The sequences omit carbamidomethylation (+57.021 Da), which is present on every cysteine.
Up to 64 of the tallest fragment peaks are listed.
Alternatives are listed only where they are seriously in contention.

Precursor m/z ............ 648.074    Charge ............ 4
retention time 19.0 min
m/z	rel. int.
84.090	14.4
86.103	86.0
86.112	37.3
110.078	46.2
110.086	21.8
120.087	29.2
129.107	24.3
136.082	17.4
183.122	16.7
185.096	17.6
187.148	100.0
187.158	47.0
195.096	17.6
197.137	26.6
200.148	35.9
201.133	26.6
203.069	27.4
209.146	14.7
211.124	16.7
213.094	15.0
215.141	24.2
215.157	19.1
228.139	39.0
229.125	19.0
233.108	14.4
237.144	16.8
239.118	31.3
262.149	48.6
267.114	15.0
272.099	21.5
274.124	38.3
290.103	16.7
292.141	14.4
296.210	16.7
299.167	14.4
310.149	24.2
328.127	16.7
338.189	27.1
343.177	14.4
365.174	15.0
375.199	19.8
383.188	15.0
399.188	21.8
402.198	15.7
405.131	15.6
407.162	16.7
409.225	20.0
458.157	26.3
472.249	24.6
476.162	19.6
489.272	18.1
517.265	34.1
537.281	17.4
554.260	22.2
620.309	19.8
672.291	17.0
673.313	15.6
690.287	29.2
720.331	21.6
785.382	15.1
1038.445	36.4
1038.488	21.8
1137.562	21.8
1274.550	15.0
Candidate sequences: {"TLADSSDILNIATHVSETTMNLDK": "90%"}
Mods: none | Molecular formula: C108H181N29O42S | Bond coverage: 5 of 23 | Source protein: HAMP domain-containing protein (EGW01_07330, A0A3N5CDI0) | Residues: 535-558 | Precursor neutral mass: 2588.267 Da | Order taken from the database: T1-L2, A3-H14, S16-T19, N21-K24
What each peak is: 489.272 is y4; 620.309 is y5; 1038.488 is y9; 1137.562 is y10; 215.141 is b2; 472.249 is y4-NH3; 383.188 is b4-H2O; 672.291 is b7-H2O; 785.382 is b8-H2O; 187.148 is a2

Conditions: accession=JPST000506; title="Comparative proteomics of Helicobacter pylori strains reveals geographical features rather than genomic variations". Conditions of this sample: organism: Helicobacter pylori. Protease: trypsin.